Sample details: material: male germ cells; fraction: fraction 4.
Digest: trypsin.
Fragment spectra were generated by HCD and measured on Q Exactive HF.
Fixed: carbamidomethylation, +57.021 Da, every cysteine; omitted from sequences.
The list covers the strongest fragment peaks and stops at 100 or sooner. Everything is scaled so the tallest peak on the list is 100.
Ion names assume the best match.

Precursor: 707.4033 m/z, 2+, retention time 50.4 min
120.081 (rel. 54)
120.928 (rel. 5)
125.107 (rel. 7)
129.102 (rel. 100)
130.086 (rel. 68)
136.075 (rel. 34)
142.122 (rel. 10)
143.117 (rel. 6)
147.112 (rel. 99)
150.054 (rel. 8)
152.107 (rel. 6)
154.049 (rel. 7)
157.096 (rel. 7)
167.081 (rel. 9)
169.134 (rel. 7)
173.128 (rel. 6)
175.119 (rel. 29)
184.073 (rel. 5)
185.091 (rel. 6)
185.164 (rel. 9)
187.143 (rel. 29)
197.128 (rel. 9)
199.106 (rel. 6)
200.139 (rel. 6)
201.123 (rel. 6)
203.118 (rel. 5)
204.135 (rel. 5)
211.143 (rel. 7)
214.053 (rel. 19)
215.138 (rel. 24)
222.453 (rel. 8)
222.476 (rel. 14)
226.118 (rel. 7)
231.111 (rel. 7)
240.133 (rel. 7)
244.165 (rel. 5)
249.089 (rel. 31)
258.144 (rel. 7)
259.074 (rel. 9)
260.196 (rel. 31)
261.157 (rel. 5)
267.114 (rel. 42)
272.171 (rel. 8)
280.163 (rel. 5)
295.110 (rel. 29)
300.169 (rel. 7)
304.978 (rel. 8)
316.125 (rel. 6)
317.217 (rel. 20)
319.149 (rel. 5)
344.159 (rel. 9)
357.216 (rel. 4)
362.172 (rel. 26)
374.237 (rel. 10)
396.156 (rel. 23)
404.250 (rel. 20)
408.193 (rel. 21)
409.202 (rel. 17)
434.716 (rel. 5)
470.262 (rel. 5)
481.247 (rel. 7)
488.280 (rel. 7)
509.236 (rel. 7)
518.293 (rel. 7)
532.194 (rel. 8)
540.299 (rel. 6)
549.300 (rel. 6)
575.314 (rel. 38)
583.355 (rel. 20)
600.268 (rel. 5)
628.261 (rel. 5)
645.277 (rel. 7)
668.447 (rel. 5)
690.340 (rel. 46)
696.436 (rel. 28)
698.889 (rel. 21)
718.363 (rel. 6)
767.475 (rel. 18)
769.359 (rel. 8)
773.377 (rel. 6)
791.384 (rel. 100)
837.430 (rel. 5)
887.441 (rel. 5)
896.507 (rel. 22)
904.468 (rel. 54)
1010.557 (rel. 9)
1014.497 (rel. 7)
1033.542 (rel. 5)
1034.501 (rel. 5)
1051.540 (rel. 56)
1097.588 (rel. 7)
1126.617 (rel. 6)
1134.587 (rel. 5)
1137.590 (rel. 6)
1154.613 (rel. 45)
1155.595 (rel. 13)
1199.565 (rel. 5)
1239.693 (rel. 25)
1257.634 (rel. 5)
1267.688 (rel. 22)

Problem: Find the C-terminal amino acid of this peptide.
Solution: Lysine, written K.

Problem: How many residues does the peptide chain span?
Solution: Number of residues: 13.

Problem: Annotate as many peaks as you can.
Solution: y(1) +K = 147.11, y(2) +L = 260.20, y(3) +G = 317.22, y(4) +S = 404.25, y(5) +N = 518.29, y(7) +AE = 718.36, b(5) = 583.36, b(6) +L = 696.44, b(7) +A = 767.48, b(8) +E = 896.51, b(9) +N = 1010.56, b(10) +S = 1097.59, b(10) 2+ = 549.30, b(11) +G = 1154.61, b(12) +L = 1267.69, y(1)-H2O = 129.10, y(1)-NH3 = 130.09, y(11)-H2O = 1126.62, y(12)-H2O = 1239.69, b(10)-H2O 2+ = 540.30, b(11)-NH3 = 1137.59, precursor-NH3 2+ = 698.89, internal-SGL-H2O = 240.13, internal-SGL = 258.14

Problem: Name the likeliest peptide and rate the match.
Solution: RLEALLAENSGLK 0.99
Further peaks fit a co-eluting peptide: LTM[Oxidation]FLTDSNNIK (2+), giving b(2) = 215.14, b(3) = 362.17, y(3) = 374.24, y(4) = 488.28, y(5) = 575.31, y(6) = 690.34, y(7) = 791.38, y(8) = 904.47, y(9) = 1051.54